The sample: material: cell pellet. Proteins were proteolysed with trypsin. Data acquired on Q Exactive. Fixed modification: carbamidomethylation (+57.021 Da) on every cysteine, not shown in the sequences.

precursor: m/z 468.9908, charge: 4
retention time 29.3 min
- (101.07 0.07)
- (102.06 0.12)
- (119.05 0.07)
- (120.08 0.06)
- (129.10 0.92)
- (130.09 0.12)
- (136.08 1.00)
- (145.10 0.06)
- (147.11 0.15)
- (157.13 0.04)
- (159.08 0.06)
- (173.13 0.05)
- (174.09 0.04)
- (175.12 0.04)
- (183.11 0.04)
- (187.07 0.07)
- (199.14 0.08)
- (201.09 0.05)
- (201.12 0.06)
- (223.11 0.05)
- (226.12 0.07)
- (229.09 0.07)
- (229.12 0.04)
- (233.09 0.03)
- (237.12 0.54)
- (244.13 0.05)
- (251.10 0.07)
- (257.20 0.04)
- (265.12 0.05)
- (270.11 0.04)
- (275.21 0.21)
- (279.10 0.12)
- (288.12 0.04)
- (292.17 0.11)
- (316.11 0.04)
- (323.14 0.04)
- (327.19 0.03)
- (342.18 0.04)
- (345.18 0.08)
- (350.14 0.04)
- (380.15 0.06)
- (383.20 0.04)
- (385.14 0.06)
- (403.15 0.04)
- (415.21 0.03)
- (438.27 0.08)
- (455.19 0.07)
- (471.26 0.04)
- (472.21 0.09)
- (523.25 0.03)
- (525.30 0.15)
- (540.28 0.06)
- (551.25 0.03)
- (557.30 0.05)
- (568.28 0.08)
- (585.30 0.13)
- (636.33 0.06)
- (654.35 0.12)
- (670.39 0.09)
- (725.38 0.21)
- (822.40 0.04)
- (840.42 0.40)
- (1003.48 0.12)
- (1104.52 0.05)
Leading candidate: IDKNNLATYDAESYKK, 99%
Mods: none | Chemical formula: C82H129N21O29 | Theoretical neutral mass: 1871.9265 Da | Intensity explained: 83% | Backbone bonds with an ion: 12 of 15 | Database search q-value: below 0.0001 | Observed mass: 1871.934 Da
Ions assigned:
m/z 136.08: immonium Y
m/z 129.10: y1-H2O+
m/z 237.12: int. TY-CO
m/z 840.42: y7+
m/z 725.38: y6+
m/z 275.21: y2+
m/z 525.30: y4+
m/z 147.11: y1+
m/z 585.30: b5+
m/z 279.10: int. YD
m/z 1003.48: y8+
m/z 654.35: y5+
m/z 102.06: immonium E
m/z 130.09: y1-NH3+
m/z 292.17: int. YK
m/z 472.21: int. DKNN
m/z 438.27: y3+
m/z 568.28: b5-NH3+
m/z 251.10: int. SY
m/z 229.09: int. NN
m/z 187.07: int. DA
m/z 636.33: y5-H2O+
m/z 159.08: int. DA-CO
m/z 380.15: int. TYD
m/z 201.12: a2+
m/z 244.13: int. DK
m/z 1104.52: y9+
m/z 265.12: int. TY
m/z 557.30: a5+
m/z 201.09: int. AE
m/z 223.11: int. SY-CO
m/z 350.14: int. YDA
m/z 316.11: int. DAE
m/z 229.12: b2+
m/z 471.26: b4+
m/z 270.11: int. AES-H2O
m/z 257.20: y2-H2O+
m/z 403.15: int. DAES
m/z 342.18: int. NNL
m/z 822.40: y7-H2O+
m/z 288.12: int. AES
m/z 233.09: int. SY-H2O